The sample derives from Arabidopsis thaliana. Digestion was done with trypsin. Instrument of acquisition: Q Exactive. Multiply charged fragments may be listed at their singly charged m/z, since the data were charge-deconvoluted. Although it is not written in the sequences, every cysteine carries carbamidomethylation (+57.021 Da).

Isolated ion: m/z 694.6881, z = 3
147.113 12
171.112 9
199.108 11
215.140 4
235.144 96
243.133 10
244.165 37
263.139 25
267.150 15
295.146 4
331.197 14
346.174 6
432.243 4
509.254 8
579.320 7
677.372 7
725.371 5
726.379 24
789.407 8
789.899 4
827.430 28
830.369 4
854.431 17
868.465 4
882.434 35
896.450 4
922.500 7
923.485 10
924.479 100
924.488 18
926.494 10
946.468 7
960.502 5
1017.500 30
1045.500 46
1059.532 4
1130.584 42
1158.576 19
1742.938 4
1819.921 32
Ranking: unidentified
Neutral mass: 2081.042 Da